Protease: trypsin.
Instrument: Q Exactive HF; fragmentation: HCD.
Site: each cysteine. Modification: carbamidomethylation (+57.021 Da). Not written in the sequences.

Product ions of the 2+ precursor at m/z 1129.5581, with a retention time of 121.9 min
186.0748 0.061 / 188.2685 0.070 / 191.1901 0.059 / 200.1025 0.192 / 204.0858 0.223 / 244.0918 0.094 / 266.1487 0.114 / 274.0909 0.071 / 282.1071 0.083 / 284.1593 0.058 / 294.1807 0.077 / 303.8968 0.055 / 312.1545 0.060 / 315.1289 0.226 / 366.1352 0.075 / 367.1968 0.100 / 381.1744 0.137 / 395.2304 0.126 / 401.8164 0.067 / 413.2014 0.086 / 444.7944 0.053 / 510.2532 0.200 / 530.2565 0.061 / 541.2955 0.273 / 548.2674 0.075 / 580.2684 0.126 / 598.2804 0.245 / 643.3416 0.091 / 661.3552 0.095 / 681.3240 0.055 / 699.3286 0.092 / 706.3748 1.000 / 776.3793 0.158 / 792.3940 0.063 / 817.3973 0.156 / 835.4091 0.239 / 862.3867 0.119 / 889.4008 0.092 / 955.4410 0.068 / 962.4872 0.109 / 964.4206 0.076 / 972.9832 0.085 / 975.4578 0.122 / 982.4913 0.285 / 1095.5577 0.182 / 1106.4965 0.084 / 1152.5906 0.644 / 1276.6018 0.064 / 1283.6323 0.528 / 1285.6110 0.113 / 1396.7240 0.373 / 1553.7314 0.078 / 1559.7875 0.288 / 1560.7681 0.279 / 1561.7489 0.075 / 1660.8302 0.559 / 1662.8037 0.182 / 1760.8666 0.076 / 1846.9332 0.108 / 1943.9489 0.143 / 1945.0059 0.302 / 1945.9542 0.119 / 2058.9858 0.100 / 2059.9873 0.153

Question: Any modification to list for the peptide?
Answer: No modifications to list.

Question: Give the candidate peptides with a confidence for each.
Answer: AQDPSVTYLMGLFEPVDTKF (99%)

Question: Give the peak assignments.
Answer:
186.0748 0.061 unassigned / 188.2685 0.070 unassigned / 191.1901 0.059 unassigned / 200.1025 0.192 b(2) / 204.0858 0.223 unassigned / 244.0918 0.094 QD internal / 266.1487 0.114 PSV-H2O internal / 274.0909 0.071 unassigned / 282.1071 0.083 unassigned / 284.1593 0.058 PSV internal / 294.1807 0.077 y(2) / 303.8968 0.055 unassigned / 312.1545 0.060 PVD internal / 315.1289 0.226 b(3) / 366.1352 0.075 unassigned / 367.1968 0.100 unassigned / 381.1744 0.137 unassigned / 395.2304 0.126 y(3) / 401.8164 0.067 unassigned / 413.2014 0.086 PVDT internal / 444.7944 0.053 unassigned / 510.2532 0.200 y(4) / 530.2565 0.061 unassigned / 541.2955 0.273 PVDTK internal / 548.2674 0.075 PSVTY internal / 580.2684 0.126 b(6)-H2O / 598.2804 0.245 b(6) / 643.3416 0.091 unassigned / 661.3552 0.095 PSVTYL internal / 681.3240 0.055 b(7)-H2O / 699.3286 0.092 b(7) / 706.3748 1.000 y(6) / 776.3793 0.158 unassigned / 792.3940 0.063 unassigned / 817.3973 0.156 y(7)-H2O / 835.4091 0.239 y(7) / 862.3867 0.119 b(8) / 889.4008 0.092 unassigned / 955.4410 0.068 unassigned / 962.4872 0.109 unassigned / 964.4206 0.076 unassigned / 972.9832 0.085 unassigned / 975.4578 0.122 unassigned / 982.4913 0.285 y(8) / 1095.5577 0.182 y(9) / 1106.4965 0.084 unassigned / 1152.5906 0.644 y(10) / 1276.6018 0.064 b(12) / 1283.6323 0.528 y(11) / 1285.6110 0.113 unassigned / 1396.7240 0.373 y(12) / 1553.7314 0.078 unassigned / 1559.7875 0.288 y(13) / 1560.7681 0.279 unassigned / 1561.7489 0.075 unassigned / 1660.8302 0.559 y(14) / 1662.8037 0.182 unassigned / 1760.8666 0.076 unassigned / 1846.9332 0.108 y(16) / 1943.9489 0.143 y(17) / 1945.0059 0.302 unassigned / 1945.9542 0.119 unassigned / 2058.9858 0.100 y(18) / 2059.9873 0.153 y(18) iso1

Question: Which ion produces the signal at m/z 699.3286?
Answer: m/z 699.3286 is b(7): the first 7 residues (AQDPSVT), charge 1+.

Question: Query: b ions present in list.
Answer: b2, b3, b6, b7, b8 and b12.

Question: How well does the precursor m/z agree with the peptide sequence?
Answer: The error is +1.8 ppm, given a calculated m/z of 1129.5561.